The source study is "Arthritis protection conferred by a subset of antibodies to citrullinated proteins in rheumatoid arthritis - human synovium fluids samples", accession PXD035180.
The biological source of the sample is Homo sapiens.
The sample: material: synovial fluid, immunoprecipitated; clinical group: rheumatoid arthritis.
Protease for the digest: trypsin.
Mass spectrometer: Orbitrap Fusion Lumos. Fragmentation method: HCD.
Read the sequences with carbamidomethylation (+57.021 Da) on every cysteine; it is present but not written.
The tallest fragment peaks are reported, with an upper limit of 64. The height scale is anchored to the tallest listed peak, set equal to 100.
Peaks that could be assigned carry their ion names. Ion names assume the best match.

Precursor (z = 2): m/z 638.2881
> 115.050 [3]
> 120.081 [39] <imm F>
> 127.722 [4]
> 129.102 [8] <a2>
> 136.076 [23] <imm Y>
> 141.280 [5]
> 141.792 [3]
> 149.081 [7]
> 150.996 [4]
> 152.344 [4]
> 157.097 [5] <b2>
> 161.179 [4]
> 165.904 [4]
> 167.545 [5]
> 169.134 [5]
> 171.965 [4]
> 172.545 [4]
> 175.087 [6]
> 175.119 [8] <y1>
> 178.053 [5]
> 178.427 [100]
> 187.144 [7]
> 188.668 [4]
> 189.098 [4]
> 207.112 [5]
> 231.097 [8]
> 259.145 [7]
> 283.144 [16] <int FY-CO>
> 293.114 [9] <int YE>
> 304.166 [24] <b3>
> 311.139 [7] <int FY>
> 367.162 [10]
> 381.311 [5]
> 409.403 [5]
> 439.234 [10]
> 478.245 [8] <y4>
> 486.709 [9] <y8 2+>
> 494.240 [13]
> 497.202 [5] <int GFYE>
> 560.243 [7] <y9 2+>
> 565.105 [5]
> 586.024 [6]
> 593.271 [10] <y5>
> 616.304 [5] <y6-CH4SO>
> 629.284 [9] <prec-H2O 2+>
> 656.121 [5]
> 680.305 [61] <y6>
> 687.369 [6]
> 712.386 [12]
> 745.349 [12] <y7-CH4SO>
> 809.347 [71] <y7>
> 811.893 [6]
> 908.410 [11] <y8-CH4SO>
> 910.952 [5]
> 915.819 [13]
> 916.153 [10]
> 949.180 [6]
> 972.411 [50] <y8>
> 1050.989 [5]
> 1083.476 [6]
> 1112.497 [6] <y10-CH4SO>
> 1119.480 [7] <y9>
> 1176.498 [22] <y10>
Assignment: VGFYESDVM(ox)GR (99%)
Modifications: oxidation on M9; Formula: C55H82N14O19S; Theoretical neutral mass: 1274.5601 Da; Error: +1.2 ppm; Explained intensity: 57%; Cleavages seen: 8 of 10; Organism: Homo sapiens; Neutral mass: 1274.562 Da